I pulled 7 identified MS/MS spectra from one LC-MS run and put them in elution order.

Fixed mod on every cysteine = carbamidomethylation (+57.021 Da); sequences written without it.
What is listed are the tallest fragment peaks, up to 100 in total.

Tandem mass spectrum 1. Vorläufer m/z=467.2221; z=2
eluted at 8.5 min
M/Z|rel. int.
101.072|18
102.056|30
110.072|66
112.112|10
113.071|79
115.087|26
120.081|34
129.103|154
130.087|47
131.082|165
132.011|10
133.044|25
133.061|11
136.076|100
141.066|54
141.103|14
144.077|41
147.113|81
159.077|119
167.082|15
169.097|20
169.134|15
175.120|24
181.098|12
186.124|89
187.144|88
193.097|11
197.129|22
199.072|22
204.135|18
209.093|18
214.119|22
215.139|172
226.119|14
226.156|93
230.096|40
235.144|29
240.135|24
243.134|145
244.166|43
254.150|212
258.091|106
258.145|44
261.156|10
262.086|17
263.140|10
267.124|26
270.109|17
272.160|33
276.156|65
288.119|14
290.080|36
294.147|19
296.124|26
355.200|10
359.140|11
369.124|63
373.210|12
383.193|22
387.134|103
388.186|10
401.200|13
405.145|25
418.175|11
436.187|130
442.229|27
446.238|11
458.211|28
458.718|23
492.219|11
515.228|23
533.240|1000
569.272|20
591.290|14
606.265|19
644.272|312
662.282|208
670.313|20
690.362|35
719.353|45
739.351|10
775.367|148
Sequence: GTIEPCEK
How sure: very strong, 99%
Theoretical neutral mass: 932.4273 Da | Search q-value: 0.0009 | Residues whose order the peaks leave open: G1-T2
Labelled peaks: imm(E) = 102.056 | y1-H2O = 129.103 | y1-NH3 = 130.087 | a2 = 131.082 | imm(C(cam)) = 133.044 | b2-H2O = 141.066 | y1 = 147.113 | b2 = 159.077 | int TI-CO = 187.144 | int TI-H2O = 197.129 | int TI = 215.139 | int PC-CO = 230.096 | int IE = 243.134 | a3 = 244.166 | b3-H2O = 254.150 | int PC = 258.091 | y2-H2O = 258.145 | int CE-CO = 262.086 | y4(2+) = 267.124 | b3 = 272.160 | y2 = 276.156 | int CE = 290.080 | int EPC-H2O = 369.124 | a4 = 373.210 | b4-H2O = 383.193 | int EPC = 387.134 | y6(2+) = 388.186 | b4 = 401.200 | y3-H2O = 418.175 | y3 = 436.187 | y4-H2O = 515.228 | y4 = 533.240 | y5-H2O = 644.272 | y5 = 662.282 | y6 = 775.367

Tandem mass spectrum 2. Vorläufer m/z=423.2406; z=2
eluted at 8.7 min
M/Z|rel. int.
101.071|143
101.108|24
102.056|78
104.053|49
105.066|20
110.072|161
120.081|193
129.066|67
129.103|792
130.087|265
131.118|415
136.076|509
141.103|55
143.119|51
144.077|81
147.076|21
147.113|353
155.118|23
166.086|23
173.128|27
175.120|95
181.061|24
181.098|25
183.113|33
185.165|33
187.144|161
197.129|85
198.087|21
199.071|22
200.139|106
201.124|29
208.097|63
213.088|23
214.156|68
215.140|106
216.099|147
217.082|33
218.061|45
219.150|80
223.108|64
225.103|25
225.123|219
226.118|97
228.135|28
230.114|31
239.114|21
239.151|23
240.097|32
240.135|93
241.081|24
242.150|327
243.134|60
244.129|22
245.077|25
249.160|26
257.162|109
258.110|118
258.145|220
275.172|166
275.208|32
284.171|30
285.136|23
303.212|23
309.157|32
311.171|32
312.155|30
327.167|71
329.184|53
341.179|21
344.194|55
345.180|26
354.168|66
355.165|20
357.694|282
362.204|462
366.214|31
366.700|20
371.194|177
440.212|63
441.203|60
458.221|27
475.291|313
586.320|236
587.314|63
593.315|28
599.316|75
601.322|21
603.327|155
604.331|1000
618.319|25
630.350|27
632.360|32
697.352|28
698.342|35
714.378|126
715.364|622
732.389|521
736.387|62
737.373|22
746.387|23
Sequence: IQELSQK
How sure: very strong, 99%
Theoretical neutral mass: 844.4654 Da | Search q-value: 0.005 | Residues whose order the peaks leave open: none
Labelled peaks: imm(Q) = 101.071 | imm(K) = 101.108 | imm(E) = 102.056 | y1-H2O = 129.103 | y1-NH3 = 130.087 | y1 = 147.113 | int LS-CO = 173.128 | int LS-H2O = 183.113 | int SQ-H2O = 198.087 | int LS = 201.124 | a2 = 214.156 | int EL-CO = 215.140 | int SQ = 216.099 | b2-NH3 = 225.123 | int QE-CO = 230.114 | int QE-H2O = 240.097 | b2 = 242.150 | int EL = 243.134 | y2-H2O = 257.162 | int QE = 258.110 | y2-NH3 = 258.145 | y2 = 275.172 | int LSQ-H2O = 311.171 | int LSQ = 329.184 | y3-H2O = 344.194 | y3-NH3 = 345.180 | b3-NH3 = 354.168 | y6-H2O(2+) = 357.694 | y3 = 362.204 | y6(2+) = 366.700 | b3 = 371.194 | y4 = 475.291 | y5-H2O = 586.320 | y5 = 604.331 | y6-H2O = 714.378 | y6-NH3 = 715.364 | y6 = 732.389

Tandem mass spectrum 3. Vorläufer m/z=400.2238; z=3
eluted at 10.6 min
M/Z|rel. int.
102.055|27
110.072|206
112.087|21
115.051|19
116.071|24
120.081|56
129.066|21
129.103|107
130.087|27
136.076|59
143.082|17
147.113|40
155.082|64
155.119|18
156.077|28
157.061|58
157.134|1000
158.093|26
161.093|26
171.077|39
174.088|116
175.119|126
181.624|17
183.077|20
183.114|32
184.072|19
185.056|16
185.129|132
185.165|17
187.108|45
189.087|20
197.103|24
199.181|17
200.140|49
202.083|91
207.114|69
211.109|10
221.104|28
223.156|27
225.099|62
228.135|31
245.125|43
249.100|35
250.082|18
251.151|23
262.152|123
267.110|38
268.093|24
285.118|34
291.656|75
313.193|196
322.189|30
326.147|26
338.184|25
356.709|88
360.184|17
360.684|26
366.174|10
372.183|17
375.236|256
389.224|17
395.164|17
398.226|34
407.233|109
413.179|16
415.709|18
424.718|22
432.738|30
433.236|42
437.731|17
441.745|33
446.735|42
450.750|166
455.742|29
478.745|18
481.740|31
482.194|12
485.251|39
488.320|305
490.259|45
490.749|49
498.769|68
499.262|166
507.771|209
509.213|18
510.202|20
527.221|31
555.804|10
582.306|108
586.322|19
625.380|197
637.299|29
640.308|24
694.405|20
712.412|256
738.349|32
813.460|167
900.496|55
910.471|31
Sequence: AINSTSHIISR
How sure: very strong, 99%
Theoretical neutral mass: 1197.6466 Da | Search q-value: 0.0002 | Residues whose order the peaks leave open: A1-I2
Labelled peaks: imm(H) = 110.072 | imm(R-NH3) = 112.087 | a2 = 157.134 | y1-NH3 = 158.093 | int ST-CO = 161.093 | int ST-H2O = 171.077 | int NS-CO = 174.088 | y1 = 175.119 | int NS-H2O = 184.072 | b2 = 185.129 | int ST = 189.087 | int SH-CO = 197.103 | int IN-CO = 200.140 | int NS = 202.083 | int HI-CO = 223.156 | int SH = 225.099 | int IN = 228.135 | y2-NH3 = 245.125 | int HI = 251.151 | y2 = 262.152 | y5(2+) = 313.193 | int TSH = 326.147 | int SHI = 338.184 | y6(2+) = 356.709 | y3 = 375.236 | y7-H2O(2+) = 398.226 | y7(2+) = 407.233 | int STSH = 413.179 | y8-H2O(2+) = 441.745 | y8(2+) = 450.750 | y4 = 488.320 | y9-H2O(2+) = 498.769 | y9-NH3(2+) = 499.262 | y9(2+) = 507.771 | y10-NH3(2+) = 555.804 | y5 = 625.380 | y6-H2O = 694.405 | y6 = 712.412 | y7 = 813.460 | y8 = 900.496

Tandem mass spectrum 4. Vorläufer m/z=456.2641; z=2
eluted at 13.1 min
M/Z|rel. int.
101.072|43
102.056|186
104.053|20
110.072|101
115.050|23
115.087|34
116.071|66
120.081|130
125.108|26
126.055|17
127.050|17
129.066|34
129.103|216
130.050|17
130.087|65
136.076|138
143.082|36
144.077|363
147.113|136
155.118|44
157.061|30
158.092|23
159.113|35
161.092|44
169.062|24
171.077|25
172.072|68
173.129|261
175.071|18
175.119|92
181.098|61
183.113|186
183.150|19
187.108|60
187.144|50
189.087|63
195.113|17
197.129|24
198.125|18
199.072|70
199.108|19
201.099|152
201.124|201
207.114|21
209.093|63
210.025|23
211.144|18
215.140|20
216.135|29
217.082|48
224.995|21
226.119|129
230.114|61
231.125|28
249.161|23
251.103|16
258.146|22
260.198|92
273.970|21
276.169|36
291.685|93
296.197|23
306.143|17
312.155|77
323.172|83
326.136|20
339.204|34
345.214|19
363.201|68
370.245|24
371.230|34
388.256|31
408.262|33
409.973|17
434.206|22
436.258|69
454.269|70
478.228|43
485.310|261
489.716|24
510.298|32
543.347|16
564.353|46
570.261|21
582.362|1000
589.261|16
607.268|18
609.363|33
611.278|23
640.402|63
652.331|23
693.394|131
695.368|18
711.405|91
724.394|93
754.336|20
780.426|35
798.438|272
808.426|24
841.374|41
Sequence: LSEPPQIK
How sure: very strong, 99%
Theoretical neutral mass: 910.5124 Da | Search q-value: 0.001 | Residues whose order the peaks leave open: none
Labelled peaks: imm(Q) = 101.072 | imm(E) = 102.056 | y1-H2O = 129.103 | y1-NH3 = 130.087 | y1 = 147.113 | a2 = 173.129 | b2-H2O = 183.113 | int SE-CO = 189.087 | int PP = 195.113 | int PQ-CO = 198.125 | int SE-H2O = 199.072 | b2 = 201.124 | int SE = 217.082 | int PQ = 226.119 | y2 = 260.198 | y5(2+) = 291.685 | b3-H2O = 312.155 | int PPQ = 323.172 | int PQI = 339.204 | y3-H2O = 370.245 | y3-NH3 = 371.230 | y3 = 388.256 | int PPQI = 436.258 | y4 = 485.310 | y5 = 582.362 | b6 = 652.331 | y6-H2O = 693.394 | y6 = 711.405 | y7-H2O = 780.426 | y7 = 798.438

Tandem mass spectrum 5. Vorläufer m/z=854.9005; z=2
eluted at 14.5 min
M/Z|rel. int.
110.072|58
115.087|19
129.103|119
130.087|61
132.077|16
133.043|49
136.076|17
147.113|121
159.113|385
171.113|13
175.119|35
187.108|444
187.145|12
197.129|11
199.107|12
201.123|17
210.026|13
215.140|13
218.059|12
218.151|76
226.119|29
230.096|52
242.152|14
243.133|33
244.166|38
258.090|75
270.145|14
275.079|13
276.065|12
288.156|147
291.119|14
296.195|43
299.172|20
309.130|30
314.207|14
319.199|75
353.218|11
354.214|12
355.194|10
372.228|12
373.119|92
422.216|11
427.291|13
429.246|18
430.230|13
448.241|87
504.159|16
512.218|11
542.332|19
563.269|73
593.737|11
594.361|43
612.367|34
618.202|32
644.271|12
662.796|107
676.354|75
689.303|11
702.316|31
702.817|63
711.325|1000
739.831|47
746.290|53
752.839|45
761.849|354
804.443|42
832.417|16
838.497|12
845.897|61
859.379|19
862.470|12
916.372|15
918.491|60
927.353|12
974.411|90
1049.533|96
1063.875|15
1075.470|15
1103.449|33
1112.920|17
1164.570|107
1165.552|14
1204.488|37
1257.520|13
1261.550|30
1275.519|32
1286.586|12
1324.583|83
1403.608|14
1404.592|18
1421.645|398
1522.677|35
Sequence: SVTPCDMNKLDETAK
How sure: very strong, 99%
Theoretical neutral mass: 1707.7808 Da | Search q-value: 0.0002 | Residues whose order the peaks leave open: S1-V2, C5-D6
Labelled peaks: y1-H2O = 129.103 | y1-NH3 = 130.087 | imm(C(cam)) = 133.043 | y1 = 147.113 | a2 = 159.113 | int TP-CO = 171.113 | b2 = 187.108 | int TP = 199.107 | y2-NH3 = 201.123 | y2 = 218.151 | int PC-CO = 230.096 | int PC = 258.090 | b3-H2O = 270.145 | int CD = 276.065 | b3 = 288.156 | y3 = 319.199 | int PCD = 373.119 | y4-H2O = 430.230 | y4 = 448.241 | int PCDM = 504.159 | y5 = 563.269 | int PCDMN = 618.202 | y11(2+) = 662.796 | y6 = 676.354 | y12-H2O(2+) = 702.316 | y12-NH3(2+) = 702.817 | y12(2+) = 711.325 | y13-H2O(2+) = 752.839 | y13(2+) = 761.849 | y7 = 804.443 | precursor-H2O(2+) = 845.897 | y8 = 918.491 | y9 = 1049.533 | b11 = 1261.550 | y11 = 1324.583 | y12 = 1421.645 | y13 = 1522.677

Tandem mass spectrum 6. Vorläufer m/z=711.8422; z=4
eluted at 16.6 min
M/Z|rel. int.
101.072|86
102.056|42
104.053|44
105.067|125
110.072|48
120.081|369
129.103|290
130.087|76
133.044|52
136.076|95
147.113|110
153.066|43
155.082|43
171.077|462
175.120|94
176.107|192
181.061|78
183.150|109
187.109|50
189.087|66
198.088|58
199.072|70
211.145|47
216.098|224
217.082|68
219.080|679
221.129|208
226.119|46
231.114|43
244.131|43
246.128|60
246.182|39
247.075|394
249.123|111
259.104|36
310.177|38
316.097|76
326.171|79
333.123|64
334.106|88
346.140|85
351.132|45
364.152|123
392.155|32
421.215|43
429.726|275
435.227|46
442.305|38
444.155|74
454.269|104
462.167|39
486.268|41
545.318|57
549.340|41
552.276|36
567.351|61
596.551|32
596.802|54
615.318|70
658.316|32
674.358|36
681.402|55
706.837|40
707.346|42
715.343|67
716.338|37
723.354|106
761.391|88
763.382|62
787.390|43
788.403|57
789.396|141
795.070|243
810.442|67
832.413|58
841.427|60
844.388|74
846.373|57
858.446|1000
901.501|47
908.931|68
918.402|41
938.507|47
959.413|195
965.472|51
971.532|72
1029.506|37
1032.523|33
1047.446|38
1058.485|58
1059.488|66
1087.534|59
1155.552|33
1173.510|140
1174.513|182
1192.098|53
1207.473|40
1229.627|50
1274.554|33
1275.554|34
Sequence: DMSQPLDKINEQSEGSNLPSEQNKR
How sure: very strong, 99%
Theoretical neutral mass: 2843.3356 Da | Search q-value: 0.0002 | Residues whose order the peaks leave open: D1-M2, P5-D7, N10-E11, S13-E14, G15-N17, Q22-K24
Labelled peaks: imm(Q) = 101.072 | imm(E) = 102.056 | imm(M) = 104.053 | y1 = 175.120 | a2 = 219.080 | b2 = 247.075 | int GSN = 259.104 | b3-H2O = 316.097 | int PLD = 326.171 | b3 = 334.106 | y7-NH3(2+) = 421.215 | y7(2+) = 429.726 | b4-H2O = 444.155 | int PLDK = 454.269 | b4 = 462.167 | y8(2+) = 486.268 | y4 = 545.318 | int PLDKI = 567.351 | y11(2+) = 615.318 | y5 = 674.358 | precursor-H2O(4+) = 707.346 | y13(2+) = 723.354 | y6 = 761.391 | y14(2+) = 787.390 | y21(3+) = 795.070 | y7-NH3 = 841.427 | y7 = 858.446 | y16(2+) = 908.931 | y17(2+) = 965.472 | y8 = 971.532 | y18(2+) = 1029.506 | y21(2+) = 1192.098 | y11 = 1229.627

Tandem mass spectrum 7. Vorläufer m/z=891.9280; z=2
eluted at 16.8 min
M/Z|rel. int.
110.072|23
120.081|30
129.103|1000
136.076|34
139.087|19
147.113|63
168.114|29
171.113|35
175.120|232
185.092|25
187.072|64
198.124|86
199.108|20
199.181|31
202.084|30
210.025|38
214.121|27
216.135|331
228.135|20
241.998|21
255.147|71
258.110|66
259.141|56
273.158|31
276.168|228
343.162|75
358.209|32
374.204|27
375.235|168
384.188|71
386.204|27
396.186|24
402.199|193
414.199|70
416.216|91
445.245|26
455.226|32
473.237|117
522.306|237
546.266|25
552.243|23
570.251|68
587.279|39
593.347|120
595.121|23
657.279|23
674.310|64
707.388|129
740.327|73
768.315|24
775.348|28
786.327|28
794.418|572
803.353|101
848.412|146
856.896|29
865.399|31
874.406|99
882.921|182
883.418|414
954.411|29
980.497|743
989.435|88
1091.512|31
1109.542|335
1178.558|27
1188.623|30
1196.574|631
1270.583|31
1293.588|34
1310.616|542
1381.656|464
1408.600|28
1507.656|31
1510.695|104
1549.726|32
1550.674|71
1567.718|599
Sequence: SKGEANSEWSNAFVTR
How sure: very strong, 99%
Theoretical neutral mass: 1781.8333 Da | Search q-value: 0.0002 | Residues whose order the peaks leave open: none
Labelled peaks: imm(F) = 120.081 | y1 = 175.120 | int GE = 187.072 | b2-H2O = 198.124 | b2-NH3 = 199.108 | int NS = 202.084 | b2 = 216.135 | b3-H2O = 255.147 | int GEA = 258.110 | y2-NH3 = 259.141 | b3 = 273.158 | y2 = 276.168 | y3-NH3 = 358.209 | a4 = 374.204 | y3 = 375.235 | b4-H2O = 384.188 | int KGEA = 386.204 | b4 = 402.199 | a5 = 445.245 | b5-H2O = 455.226 | b5 = 473.237 | y4 = 522.306 | y9-H2O(2+) = 546.266 | b6-NH3 = 570.251 | b6 = 587.279 | y5 = 593.347 | b7-NH3 = 657.279 | b7 = 674.310 | y6 = 707.388 | b8-NH3 = 786.327 | y7 = 794.418 | b8 = 803.353 | y15(2+) = 848.412 | precursor-H2O(2+) = 882.921 | precursor-NH3(2+) = 883.418 | y8 = 980.497 | b9 = 989.435 | y9 = 1109.542 | y10-H2O = 1178.558 | y10 = 1196.574 | y11-NH3 = 1293.588 | y11 = 1310.616 | y12 = 1381.656 | y13 = 1510.695 | y14 = 1567.718

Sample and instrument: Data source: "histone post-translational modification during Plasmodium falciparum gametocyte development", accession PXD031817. Sample from Plasmodium falciparum 3D7. Sample conditions: strain: 3D7; material: gametocytes; extract: acid-extracted histones, in-gel digest. The sample was digested using trypsin. The instrument used was Q Exactive Plus.